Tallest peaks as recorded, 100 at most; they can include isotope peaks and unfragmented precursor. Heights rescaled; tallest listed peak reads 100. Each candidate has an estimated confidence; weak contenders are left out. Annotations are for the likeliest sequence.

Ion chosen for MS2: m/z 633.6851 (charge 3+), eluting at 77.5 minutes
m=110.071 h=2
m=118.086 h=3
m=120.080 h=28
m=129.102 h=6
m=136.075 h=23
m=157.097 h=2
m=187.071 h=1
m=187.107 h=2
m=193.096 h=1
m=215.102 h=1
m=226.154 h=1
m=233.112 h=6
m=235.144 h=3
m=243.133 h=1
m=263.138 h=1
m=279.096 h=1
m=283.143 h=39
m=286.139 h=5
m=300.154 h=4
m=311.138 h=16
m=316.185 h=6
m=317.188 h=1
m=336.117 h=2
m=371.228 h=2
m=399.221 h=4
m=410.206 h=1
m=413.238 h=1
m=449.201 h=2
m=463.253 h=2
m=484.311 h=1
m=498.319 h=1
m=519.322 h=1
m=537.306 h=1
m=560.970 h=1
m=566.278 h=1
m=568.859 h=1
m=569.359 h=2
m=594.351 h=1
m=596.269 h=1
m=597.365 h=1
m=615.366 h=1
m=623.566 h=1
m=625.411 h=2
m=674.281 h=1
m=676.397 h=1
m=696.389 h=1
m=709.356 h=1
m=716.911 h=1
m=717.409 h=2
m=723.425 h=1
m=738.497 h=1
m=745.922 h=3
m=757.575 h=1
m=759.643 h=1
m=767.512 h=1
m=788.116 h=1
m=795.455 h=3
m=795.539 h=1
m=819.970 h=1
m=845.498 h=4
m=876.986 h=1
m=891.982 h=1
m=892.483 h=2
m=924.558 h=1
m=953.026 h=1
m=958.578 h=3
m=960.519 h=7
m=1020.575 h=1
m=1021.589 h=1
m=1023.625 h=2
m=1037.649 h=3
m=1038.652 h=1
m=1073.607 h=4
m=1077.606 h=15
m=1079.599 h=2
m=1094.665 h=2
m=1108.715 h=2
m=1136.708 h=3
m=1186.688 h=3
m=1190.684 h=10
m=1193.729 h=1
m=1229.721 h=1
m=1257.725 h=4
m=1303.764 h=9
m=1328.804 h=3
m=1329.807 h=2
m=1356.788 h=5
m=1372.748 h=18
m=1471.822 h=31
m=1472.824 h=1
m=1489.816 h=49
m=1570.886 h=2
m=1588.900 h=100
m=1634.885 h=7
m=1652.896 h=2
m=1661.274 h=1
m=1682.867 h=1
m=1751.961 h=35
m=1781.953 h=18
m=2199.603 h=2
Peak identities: 118.086 is y1, 120.080 is imm(F), 129.102 is int(VG-CO), 136.075 is imm(Y), 157.097 is int(VG), 187.071 is int(GE), 215.102 is y2-H2O, 233.112 is y2, 235.144 is int(YV-CO), 243.133 is int(EI), 263.138 is int(YV), 279.096 is int(YD), 283.143 is a2, 286.139 is int(VGE), 300.154 is int(GEI), 311.138 is b2, 336.117 is int(GYD), 399.221 is int(VGEI), 410.206 is b3, 413.238 is int(GEII), 449.201 is int(YVGE), 566.278 is y5, 596.269 is b5, 709.356 is b6, 716.911 is y13²⁺, 892.483 is y8, 1020.575 is y9, 1077.606 is y10, 1190.684 is y11, 1303.764 is y12, 1471.822 is y14-H2O, 1472.824 is y14-H2O+i, 1489.816 is y14, 1570.886 is y15-H2O, 1588.900 is y15, 1751.961 is y16, 1781.953 is b16
Best candidate: FYVGEIIGKRGIIGYDV
ID confidence: near certain
Mods: none
Calculated monoisotopic mass: 1898.0302 Da
Bonds covered: 12 of 16
Stretches of unproven order: R10-I12, I13-Y15

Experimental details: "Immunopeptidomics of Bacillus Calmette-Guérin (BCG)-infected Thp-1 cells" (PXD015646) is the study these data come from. Experimental condition: organism: Homo sapiens infected with Mycobacterium bovis BCG; strain: THP-1; material: macrophage-like cells (PMA-differentiated); treatment: infection with BCG-GFP; extract: HLA class I-bound peptides (W6/32 immunoprecipitation); fraction: pooled even HPLC fractions. Prep note: protease digestion skipped. The experiment used Orbitrap Fusion Lumos as its mass spectrometer.